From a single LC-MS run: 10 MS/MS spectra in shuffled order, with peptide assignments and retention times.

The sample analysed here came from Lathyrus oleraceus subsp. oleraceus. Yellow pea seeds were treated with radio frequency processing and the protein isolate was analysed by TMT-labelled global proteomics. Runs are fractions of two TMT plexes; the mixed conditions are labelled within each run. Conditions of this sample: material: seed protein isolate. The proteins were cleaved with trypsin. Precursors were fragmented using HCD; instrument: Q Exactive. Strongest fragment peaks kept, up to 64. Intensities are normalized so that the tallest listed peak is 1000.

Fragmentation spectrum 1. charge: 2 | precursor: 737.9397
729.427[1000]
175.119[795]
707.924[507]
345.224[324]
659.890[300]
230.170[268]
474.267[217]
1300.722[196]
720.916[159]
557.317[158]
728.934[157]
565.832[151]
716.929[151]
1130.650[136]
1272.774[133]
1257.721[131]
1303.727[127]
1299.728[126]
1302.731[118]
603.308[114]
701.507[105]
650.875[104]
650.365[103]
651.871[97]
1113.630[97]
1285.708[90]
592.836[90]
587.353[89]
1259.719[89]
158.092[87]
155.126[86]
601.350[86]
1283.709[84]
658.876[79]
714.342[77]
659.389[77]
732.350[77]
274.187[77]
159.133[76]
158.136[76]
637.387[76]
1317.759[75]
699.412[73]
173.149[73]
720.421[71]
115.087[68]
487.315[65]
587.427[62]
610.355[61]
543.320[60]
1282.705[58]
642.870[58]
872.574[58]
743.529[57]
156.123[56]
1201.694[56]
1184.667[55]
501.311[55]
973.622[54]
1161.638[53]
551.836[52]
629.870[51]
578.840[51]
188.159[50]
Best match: (tmt)-K(tmt)REEEAVR, probability 99%
Matched peaks: y1-NH3 = 158.092 | y1 = 175.119 | cleaved tag = 230.170 | y2 = 274.187 | y3 = 345.224 | y4 = 474.267 | b4++ = 501.311 | b5-NH3++ = 557.317 | b5++ = 565.832 | b1 = 587.427 | b6-NH3++ = 592.836 | b6++ = 601.350 | y5 = 603.308 | y6-H2O = 714.342 | prec-H2O++ = 728.934 | prec-NH3++ = 729.427 | y6 = 732.350 | b2 = 743.529 | b3 = 872.574 | b5-NH3 = 1113.630 | b5 = 1130.650 | b6-NH3 = 1184.667 | b6 = 1201.694
Recorded at 5.1 min

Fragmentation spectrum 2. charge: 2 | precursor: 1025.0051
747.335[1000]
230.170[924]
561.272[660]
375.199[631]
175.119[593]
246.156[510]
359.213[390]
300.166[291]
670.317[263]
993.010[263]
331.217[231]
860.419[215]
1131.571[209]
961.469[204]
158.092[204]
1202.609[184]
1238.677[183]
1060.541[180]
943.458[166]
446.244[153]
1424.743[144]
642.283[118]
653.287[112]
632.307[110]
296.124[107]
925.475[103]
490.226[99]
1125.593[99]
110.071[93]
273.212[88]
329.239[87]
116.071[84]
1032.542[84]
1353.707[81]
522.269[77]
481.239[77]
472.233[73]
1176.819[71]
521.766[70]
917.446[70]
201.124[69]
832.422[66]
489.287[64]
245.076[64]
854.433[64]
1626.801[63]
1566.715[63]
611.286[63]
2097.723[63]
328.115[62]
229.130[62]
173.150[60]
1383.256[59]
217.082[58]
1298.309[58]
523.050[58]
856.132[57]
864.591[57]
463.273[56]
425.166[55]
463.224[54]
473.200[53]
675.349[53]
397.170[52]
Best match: (tmt)-ESDADITVAALPM(ox)DEAR, probability 90% / (tmt)-ESDADITVASLPMDEAR, probability 5%
Matched peaks (best match): y1-NH3 = 158.092 | y1 = 175.119 | internal-TV = 201.124 | internal-DE-CO = 217.082 | y2-NH3 = 229.130 | cleaved tag = 230.170 | internal-DE = 245.076 | y2 = 246.156 | a1 = 331.217 | b1 = 359.213 | y3 = 375.199 | b2 = 446.244 | y4-NH3 = 473.200 | y4 = 490.226 | b3 = 561.272 | b4 = 632.307 | y6-CH4SO = 670.317 | b5 = 747.335 | a6 = 832.422 | y8-CH4SO = 854.433 | b6 = 860.419 | y9-CH4SO = 925.475 | b7-H2O = 943.458 | b7 = 961.469 | prec-CH4SO++ = 993.010 | a8 = 1032.542 | b8 = 1060.541 | y11-CH4SO = 1125.593 | b9 = 1131.571 | b10 = 1202.609 | y12-CH4SO = 1238.677 | y13-CH4SO = 1353.707 | y14-CH4SO = 1424.743 | y16-CH4SO = 1626.801
Recorded at 53.5 min

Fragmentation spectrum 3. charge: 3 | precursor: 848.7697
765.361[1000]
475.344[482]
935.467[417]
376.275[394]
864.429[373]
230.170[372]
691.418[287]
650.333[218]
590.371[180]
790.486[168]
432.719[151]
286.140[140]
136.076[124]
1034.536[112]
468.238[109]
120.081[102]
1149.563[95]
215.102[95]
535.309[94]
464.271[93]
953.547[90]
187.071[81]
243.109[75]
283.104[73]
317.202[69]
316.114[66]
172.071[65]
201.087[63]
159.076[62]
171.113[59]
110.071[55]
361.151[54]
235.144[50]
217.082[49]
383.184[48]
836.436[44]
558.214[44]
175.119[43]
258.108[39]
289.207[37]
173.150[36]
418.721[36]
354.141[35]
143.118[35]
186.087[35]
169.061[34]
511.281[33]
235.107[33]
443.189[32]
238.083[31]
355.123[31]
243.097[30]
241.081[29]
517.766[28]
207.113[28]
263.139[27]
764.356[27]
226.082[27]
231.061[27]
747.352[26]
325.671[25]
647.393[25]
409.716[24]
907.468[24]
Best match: (tmt)-SFADDVAVDAEGNAYVTDVK(tmt), probability 99%
Matched peaks: immonium F = 120.081 | immonium Y = 136.076 | internal-VA-CO = 143.118 | internal-AD-CO = 159.076 | internal-VA = 171.113 | internal-GN = 172.071 | internal-NA = 186.087 | internal-AD = 187.071 | internal-AE = 201.087 | internal-AY-CO = 207.113 | internal-DV = 215.102 | internal-TD = 217.082 | cleaved tag = 230.170 | internal-DD = 231.061 | internal-AY = 235.107 | internal-YV-CO = 235.144 | internal-GNA = 243.109 | internal-AEG = 258.108 | internal-YV = 263.139 | internal-DVA = 286.140 | a1 = 289.207 | internal-DAE = 316.114 | b1 = 317.202 | y1 = 376.275 | b2 = 464.271 | y2 = 475.344 | b3 = 535.309 | y3 = 590.371 | b4 = 650.333 | y4 = 691.418 | b5-H2O = 747.352 | b5 = 765.361 | y5 = 790.486 | a6 = 836.436 | b6 = 864.429 | a7 = 907.468 | b7 = 935.467 | y6 = 953.547 | b8 = 1034.536 | b9 = 1149.563
Recorded at 66.2 min

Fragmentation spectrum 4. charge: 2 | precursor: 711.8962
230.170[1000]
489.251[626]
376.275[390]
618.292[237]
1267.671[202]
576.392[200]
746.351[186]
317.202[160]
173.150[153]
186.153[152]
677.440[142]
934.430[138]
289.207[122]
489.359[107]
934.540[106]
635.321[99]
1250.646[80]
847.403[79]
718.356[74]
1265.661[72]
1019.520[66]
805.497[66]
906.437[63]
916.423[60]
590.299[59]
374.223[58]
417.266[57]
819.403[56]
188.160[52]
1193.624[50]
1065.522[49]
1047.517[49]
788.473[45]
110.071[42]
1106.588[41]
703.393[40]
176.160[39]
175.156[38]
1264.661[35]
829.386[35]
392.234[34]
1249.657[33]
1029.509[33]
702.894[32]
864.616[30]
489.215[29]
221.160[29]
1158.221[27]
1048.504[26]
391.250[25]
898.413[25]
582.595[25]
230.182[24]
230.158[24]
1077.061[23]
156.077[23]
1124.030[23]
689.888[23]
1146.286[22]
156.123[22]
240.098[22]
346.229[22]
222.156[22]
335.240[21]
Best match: (tmt)-SGDEQTSLK(tmt), probability 99%
Matched peaks: cleaved tag = 230.170 | a1 = 289.207 | b1 = 317.202 | a2 = 346.229 | b2 = 374.223 | y1 = 376.275 | b3 = 489.251 | y2 = 489.359 | y3 = 576.392 | a4 = 590.299 | b4 = 618.292 | y4 = 677.440 | prec-H2O++ = 702.894 | prec-H2O++ M+1 = 703.393 | a5 = 718.356 | b5 = 746.351 | y5-NH3 = 788.473 | y5 = 805.497 | a6 = 819.403 | b6-H2O = 829.386 | b6 = 847.403 | a7 = 906.437 | b7-H2O = 916.423 | b7 = 934.430 | y6 = 934.540 | a8 = 1019.520 | b8-H2O = 1029.509 | b8 = 1047.517 | y8 = 1106.588
Recorded at 30.6 min

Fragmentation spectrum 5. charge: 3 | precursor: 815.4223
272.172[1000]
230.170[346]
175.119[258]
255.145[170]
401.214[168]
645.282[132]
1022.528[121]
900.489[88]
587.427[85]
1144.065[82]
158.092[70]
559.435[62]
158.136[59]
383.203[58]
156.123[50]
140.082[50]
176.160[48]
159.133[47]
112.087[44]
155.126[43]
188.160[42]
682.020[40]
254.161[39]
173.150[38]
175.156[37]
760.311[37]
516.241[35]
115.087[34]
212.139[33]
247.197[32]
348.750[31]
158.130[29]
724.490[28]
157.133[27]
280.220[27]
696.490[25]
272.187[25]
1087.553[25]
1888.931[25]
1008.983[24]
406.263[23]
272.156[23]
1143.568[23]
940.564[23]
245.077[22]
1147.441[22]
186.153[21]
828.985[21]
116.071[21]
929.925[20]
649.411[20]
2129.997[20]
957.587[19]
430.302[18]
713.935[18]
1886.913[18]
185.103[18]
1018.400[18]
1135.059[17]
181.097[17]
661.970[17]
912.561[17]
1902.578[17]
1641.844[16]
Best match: (tmt)-K(tmt)HSEK(tmt)EEEDEDEPR, probability 99%
Matched peaks: immonium R-NH3 = 112.087 | y1-NH3 = 158.092 | y1 = 175.119 | cleaved tag = 230.170 | internal-ED = 245.077 | y2-H2O = 254.161 | y2-NH3 = 255.145 | y2 = 272.172 | y3-H2O = 383.203 | y3 = 401.214 | b3++ = 406.263 | y4 = 516.241 | a1 = 559.435 | b1 = 587.427 | y5 = 645.282 | b5++ = 649.411 | a2 = 696.490 | b6++ = 713.935 | b2 = 724.490 | y6 = 760.311 | b9++ = 900.489 | a4 = 912.561 | b4 = 940.564 | y8 = 1018.400 | b11++ = 1022.528 | y9 = 1147.441
Recorded at 18.7 min

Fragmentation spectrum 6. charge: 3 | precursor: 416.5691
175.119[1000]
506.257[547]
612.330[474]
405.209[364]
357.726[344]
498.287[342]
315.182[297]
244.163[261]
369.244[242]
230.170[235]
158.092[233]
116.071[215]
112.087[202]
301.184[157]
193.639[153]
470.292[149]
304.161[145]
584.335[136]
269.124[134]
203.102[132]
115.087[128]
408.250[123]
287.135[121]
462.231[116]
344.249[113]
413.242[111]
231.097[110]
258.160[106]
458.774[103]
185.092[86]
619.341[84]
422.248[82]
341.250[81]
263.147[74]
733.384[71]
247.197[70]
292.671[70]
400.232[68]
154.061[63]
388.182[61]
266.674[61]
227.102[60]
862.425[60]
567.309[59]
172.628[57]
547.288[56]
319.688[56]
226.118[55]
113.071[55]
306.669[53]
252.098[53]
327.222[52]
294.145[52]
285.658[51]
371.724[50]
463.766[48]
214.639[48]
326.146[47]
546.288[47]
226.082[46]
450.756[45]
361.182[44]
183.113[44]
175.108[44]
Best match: (tmt)-RENITTER, probability 99%
Matched peaks: immonium R-NH3 = 112.087 | y1-NH3 = 158.092 | internal-TT-CO = 175.108 | y1 = 175.119 | internal-TT-H2O = 185.092 | b1++ = 193.639 | internal-TT = 203.102 | cleaved tag = 230.170 | internal-TE = 231.097 | b2++ = 258.160 | y2-NH3 = 287.135 | y2 = 304.161 | b3-NH3++ = 306.669 | b3++ = 315.182 | b4++ = 371.724 | y3-NH3 = 388.182 | y3 = 405.209 | b5-H2O++ = 413.242 | b5++ = 422.248 | b6-H2O++ = 463.766 | b2-NH3 = 498.287 | y4 = 506.257 | b3-NH3 = 612.330 | y5 = 619.341 | y6 = 733.384 | y7 = 862.425
Recorded at 5.2 min

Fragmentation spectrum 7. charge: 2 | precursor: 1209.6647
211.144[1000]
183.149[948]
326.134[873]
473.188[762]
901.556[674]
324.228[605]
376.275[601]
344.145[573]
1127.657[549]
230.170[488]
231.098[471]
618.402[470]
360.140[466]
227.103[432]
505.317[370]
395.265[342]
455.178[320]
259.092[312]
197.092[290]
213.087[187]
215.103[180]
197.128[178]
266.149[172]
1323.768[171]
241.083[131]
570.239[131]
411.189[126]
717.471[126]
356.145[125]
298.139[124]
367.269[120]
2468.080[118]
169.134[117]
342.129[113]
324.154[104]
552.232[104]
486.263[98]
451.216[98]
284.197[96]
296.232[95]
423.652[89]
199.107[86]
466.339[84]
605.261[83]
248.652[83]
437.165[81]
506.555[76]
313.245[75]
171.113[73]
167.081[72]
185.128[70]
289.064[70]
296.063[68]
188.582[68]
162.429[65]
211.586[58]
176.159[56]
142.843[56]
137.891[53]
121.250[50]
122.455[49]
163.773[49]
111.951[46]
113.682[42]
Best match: (ac)-ATEEPIIAVEPVPEPSVLEK(tmt), probability 99%
Matched peaks: internal-PV-CO = 169.134 | internal-AV = 171.113 | internal-PI-CO = 183.149 | internal-IA = 185.128 | b2-H2O = 197.092 | internal-PV = 197.128 | internal-EP-CO = 199.107 | internal-PI = 211.144 | internal-TE-H2O = 213.087 | b2 = 215.103 | internal-EP = 227.103 | cleaved tag = 230.170 | internal-TE = 231.098 | internal-EE-H2O = 241.083 | internal-EE = 259.092 | internal-IAV = 284.197 | internal-PEP = 324.154 | internal-PII = 324.228 | b3-H2O = 326.134 | internal-TEE-H2O = 342.129 | b3 = 344.145 | internal-EEP = 356.145 | internal-TEE = 360.140 | y1 = 376.275 | internal-PIIA = 395.265 | internal-PEPS = 411.189 | b4-H2O = 455.178 | b4 = 473.188 | y2 = 505.317 | b5-H2O = 552.232 | b5 = 570.239 | y3 = 618.402 | y4 = 717.471 | y6 = 901.556 | y8 = 1127.657 | y10 = 1323.768
Recorded at 87.5 min

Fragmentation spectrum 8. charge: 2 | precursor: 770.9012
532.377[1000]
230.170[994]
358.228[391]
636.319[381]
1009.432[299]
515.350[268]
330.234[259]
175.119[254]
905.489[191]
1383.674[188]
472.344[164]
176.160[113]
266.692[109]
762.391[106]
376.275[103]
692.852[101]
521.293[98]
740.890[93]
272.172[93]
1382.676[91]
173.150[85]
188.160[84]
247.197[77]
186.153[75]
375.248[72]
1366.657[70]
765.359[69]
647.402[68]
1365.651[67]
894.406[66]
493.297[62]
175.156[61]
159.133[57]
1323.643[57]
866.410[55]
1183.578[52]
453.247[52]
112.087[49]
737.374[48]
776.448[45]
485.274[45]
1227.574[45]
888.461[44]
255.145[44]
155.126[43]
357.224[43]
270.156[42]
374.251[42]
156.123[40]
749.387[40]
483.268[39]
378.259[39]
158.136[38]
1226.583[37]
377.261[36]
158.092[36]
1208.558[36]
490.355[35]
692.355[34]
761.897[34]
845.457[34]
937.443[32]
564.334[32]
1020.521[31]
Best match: (tmt)-QYDEEDK(tmt)R, probability 99%
Matched peaks: immonium R-NH3 = 112.087 | y1-NH3 = 158.092 | y1 = 175.119 | cleaved tag = 230.170 | a1 = 330.234 | b1 = 358.228 | y5++ = 453.247 | a2 = 493.297 | y2-NH3 = 515.350 | b2 = 521.293 | y2 = 532.377 | b3 = 636.319 | y3 = 647.402 | prec-H2O++ = 761.897 | prec-NH3++ = 762.391 | b4 = 765.359 | y4 = 776.448 | a5 = 866.410 | y5-NH3 = 888.461 | b5 = 894.406 | y5 = 905.489 | b6 = 1009.432 | y6 = 1020.521 | y7 = 1183.578
Recorded at 20.9 min

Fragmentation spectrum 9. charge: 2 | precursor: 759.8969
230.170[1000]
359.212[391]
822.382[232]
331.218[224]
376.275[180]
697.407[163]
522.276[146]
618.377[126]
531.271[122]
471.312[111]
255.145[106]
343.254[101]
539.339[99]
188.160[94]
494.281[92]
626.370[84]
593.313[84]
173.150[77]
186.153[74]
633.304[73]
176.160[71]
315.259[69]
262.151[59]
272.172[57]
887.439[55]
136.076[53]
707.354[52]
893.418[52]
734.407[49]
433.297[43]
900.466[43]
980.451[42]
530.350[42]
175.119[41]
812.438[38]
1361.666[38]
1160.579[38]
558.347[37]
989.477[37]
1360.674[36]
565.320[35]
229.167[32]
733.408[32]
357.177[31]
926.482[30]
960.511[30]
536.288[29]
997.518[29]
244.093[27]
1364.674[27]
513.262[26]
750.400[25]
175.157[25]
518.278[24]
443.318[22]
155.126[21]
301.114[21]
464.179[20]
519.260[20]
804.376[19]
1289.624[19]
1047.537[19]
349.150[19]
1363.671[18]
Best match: (tmt)-EYANDASYK(tmt), probability 99%
Matched peaks: immonium Y = 136.076 | cleaved tag = 230.170 | internal-AND = 301.114 | a1 = 331.218 | internal-YAN = 349.150 | b1 = 359.212 | y1 = 376.275 | internal-YAND = 464.179 | a2 = 494.281 | b2 = 522.276 | y2 = 539.339 | a3 = 565.320 | b3 = 593.313 | y3 = 626.370 | y4 = 697.407 | b4 = 707.354 | b5-H2O = 804.376 | y5 = 812.438 | b5 = 822.382 | b6 = 893.418 | y6 = 926.482 | b7 = 980.451 | y7 = 997.518 | y8 = 1160.579
Recorded at 34.6 min

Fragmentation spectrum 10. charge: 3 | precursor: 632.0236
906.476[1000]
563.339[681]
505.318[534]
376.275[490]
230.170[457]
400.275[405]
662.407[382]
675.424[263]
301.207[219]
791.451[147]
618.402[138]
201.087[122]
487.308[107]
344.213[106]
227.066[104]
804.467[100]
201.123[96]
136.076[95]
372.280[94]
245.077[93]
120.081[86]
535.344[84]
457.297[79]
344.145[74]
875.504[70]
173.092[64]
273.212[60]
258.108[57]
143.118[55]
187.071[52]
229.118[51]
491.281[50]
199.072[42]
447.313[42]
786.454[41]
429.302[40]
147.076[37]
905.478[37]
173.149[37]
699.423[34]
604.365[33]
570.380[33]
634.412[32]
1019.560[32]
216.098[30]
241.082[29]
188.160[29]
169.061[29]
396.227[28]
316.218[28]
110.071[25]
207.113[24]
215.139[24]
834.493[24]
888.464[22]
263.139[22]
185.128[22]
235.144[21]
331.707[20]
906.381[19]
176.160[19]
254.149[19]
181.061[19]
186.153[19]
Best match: (tmt)-AVYVEDIAEGLEK(tmt), probability 99%
Matched peaks: immonium Y = 136.076 | internal-EG-H2O = 169.061 | internal-AE-CO = 173.092 | internal-IA = 185.128 | internal-EG = 187.071 | internal-AE = 201.087 | internal-VE-CO = 201.123 | internal-ED-H2O = 227.066 | internal-VE = 229.118 | cleaved tag = 230.170 | internal-VY-CO = 235.144 | internal-ED = 245.077 | internal-AEG = 258.108 | internal-VY = 263.139 | a1 = 273.212 | b1 = 301.207 | internal-VED = 344.145 | a2 = 372.280 | y1 = 376.275 | b2 = 400.275 | y2-H2O = 487.308 | y2 = 505.318 | a3 = 535.344 | b3 = 563.339 | y3 = 618.402 | a4 = 634.412 | b4 = 662.407 | y4 = 675.424 | y5-H2O = 786.454 | b5 = 791.451 | y5 = 804.467 | y6 = 875.504 | b6-H2O = 888.464 | b6 = 906.476 | b7 = 1019.560
Recorded at 71.2 min